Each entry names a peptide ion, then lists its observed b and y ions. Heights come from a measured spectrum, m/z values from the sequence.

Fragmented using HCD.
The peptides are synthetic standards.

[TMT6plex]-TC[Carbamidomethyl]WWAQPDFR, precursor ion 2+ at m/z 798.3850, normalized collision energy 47
(322.187, 100.0) (y2),
(175.119, 44.0) (y1),
(491.249, 35.0) (b2),
(331.218, 20.0) (b1),
(677.328, 19.0) (b3),
(863.407, 7.0) (b4),
(534.267, 4.0) (y4),
(733.363, 3.0) (y6),
(934.444, 2.0) (b5),
(919.442, 1.0) (y7)

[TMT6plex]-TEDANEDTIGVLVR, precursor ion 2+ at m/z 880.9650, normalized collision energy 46
(175.119, 100.0) (y1),
(575.287, 86.0) (b3),
(1004.437, 31.0) (b7),
(757.493, 30.0) (y7),
(331.218, 29.0) (b1),
(760.367, 27.0) (b5),
(460.260, 26.0) (b2),
(646.325, 26.0) (b4),
(274.187, 14.0) (y2),
(543.361, 11.0) (y5),
(387.271, 10.0) (y3),
(889.410, 10.0) (b6),
(1105.485, 9.0) (b8),
(656.445, 8.0) (y6),
(486.340, 5.0) (y4),
(1186.643, 5.0) (y11),
(872.520, 4.0) (y8),
(1275.590, 3.0) (b10),
(1001.563, 1.0) (y9),
(1218.569, 1.0) (b9)

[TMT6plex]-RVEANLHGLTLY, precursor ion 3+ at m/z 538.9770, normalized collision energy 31
(553.817, 100.0) (b8²⁺),
(610.359, 41.8) (b9²⁺),
(525.306, 40.0) (b7²⁺),
(660.883, 32.7) (b10²⁺),
(456.777, 23.6) (b6²⁺),
(182.081, 14.6) (y1),
(295.165, 10.9) (y2),
(912.546, 10.9) (b6),
(400.235, 5.5) (b5²⁺),
(717.425, 3.6) (b11²⁺),
(799.462, 3.6) (b5),
(307.695, 1.8) (b3²⁺)

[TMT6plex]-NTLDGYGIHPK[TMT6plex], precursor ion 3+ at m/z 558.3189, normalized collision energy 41
(473.328, 100.0) (y2),
(950.478, 40.0) (b7),
(376.276, 27.0) (y1),
(673.372, 27.0) (b4),
(730.393, 25.0) (b5),
(893.457, 14.0) (b6),
(445.261, 13.0) (b2),
(558.345, 12.0) (b3),
(344.213, 7.0) (b1),
(305.697, 6.0) (y3²⁺),
(237.168, 5.0) (y2²⁺),
(1063.562, 4.0) (b8),
(610.387, 3.0) (y3)

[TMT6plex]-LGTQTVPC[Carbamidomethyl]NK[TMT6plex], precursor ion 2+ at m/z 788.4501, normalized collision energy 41
(747.402, 100.0) (y4),
(730.430, 43.0) (b5),
(629.382, 24.0) (b4),
(829.498, 23.0) (b6),
(343.254, 16.0) (b1),
(376.276, 12.0) (y1),
(400.276, 11.0) (b2),
(490.319, 11.0) (y2),
(501.323, 11.0) (b3),
(846.471, 9.0) (y5),
(650.349, 7.0) (y3),
(947.518, 4.0) (y6),
(1233.646, 3.0) (y9),
(1075.577, 2.0) (y7)

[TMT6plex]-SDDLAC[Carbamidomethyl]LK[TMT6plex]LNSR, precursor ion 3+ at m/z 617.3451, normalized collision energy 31
(652.390, 100.0) (y9²⁺),
(547.256, 65.0) (b3),
(681.379, 38.0) (b8²⁺),
(709.903, 33.0) (y10²⁺),
(838.458, 28.0) (b11²⁺),
(432.229, 20.0) (b2),
(175.119, 19.0) (y1),
(731.377, 19.0) (b5),
(794.942, 19.0) (b10²⁺),
(660.340, 16.0) (b4),
(737.921, 15.0) (b9²⁺),
(767.416, 9.0) (y11²⁺),
(560.329, 8.0) (y7²⁺),
(489.278, 7.0) (y4),
(595.847, 7.0) (y8²⁺),
(891.408, 7.0) (b6),
(262.151, 5.0) (y2),
(317.202, 5.0) (b1),
(376.194, 4.0) (y3),
(423.772, 4.0) (y5²⁺),
(480.314, 4.0) (y6²⁺),
(959.620, 3.0) (y6),
(1119.651, 3.0) (y7),
(1190.688, 2.0) (y8)

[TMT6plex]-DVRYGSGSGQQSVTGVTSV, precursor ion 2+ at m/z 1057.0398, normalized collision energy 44
(345.197, 100.0) (b1),
(682.841, 73.0) (b11²⁺),
(618.812, 55.0) (b10²⁺),
(726.357, 47.0) (b12²⁺),
(205.118, 40.0) (y2),
(563.304, 24.0) (y6),
(444.266, 17.0) (b2),
(554.783, 13.0) (b9²⁺),
(1236.617, 13.0) (b10),
(118.086, 11.0) (y1),
(600.367, 11.0) (b3),
(1108.558, 10.0) (b9),
(775.892, 7.0) (b13²⁺),
(306.166, 6.0) (y3),
(854.926, 4.0) (b15²⁺),
(826.416, 3.0) (b14²⁺),
(1051.537, 3.0) (b8),
(1364.676, 3.0) (b11),
(763.430, 2.0) (b4),
(820.451, 2.0) (b5),
(964.505, 2.0) (b7),
(1451.708, 2.0) (b12),
(1206.596, 1.0) (y13),
(1293.628, 1.0) (y14)

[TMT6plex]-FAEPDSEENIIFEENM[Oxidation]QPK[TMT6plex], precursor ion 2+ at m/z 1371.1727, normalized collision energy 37
(473.328, 100.0) (y2),
(577.318, 60.0) (b3),
(448.276, 30.0) (b2),
(377.239, 26.0) (b1),
(789.398, 25.0) (b5),
(376.276, 12.0) (y1),
(1248.558, 10.0) (b9),
(601.387, 7.0) (y3),
(1005.473, 5.0) (b7),
(1134.515, 5.0) (b8),
(876.430, 4.0) (b6),
(1361.642, 4.0) (b10),
(674.371, 2.0) (b4),
(748.422, 2.0) (y4),
(862.465, 2.0) (y5),
(991.508, 2.0) (y6),
(1474.726, 2.0) (b11),
(1120.551, 1.0) (y7),
(1267.619, 1.0) (y8)

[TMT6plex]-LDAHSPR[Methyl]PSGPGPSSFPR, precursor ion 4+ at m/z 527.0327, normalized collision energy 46
(458.281, 100.0) (b2),
(529.318, 45.0) (b3),
(593.304, 31.0) (y5),
(272.172, 22.0) (y2),
(506.272, 19.0) (y4),
(175.119, 17.0) (y1),
(631.346, 14.0) (b10²⁺),
(343.254, 13.0) (b1),
(747.378, 13.0) (y7),
(690.357, 10.0) (y6),
(666.377, 9.0) (b4),
(333.692, 7.0) (b4²⁺),
(708.383, 7.0) (b12²⁺),
(1085.537, 7.0) (y11),
(377.208, 6.0) (b5²⁺),
(419.240, 6.0) (y3),
(753.409, 6.0) (b5),
(676.857, 5.0) (y13²⁺),
(720.373, 4.0) (y14²⁺),
(510.793, 3.0) (b7²⁺),
(602.835, 3.0) (b9²⁺),
(210.124, 2.0) (y3²⁺),
(345.682, 2.0) (y6²⁺),
(679.873, 2.0) (b11²⁺),
(844.431, 2.0) (y8),
(901.453, 2.0) (y9),
(988.485, 2.0) (y10),
(421.233, 1.0) (b10³⁺),
(425.735, 1.0) (b6²⁺),
(543.272, 1.0) (y11²⁺),
(850.462, 1.0) (b6)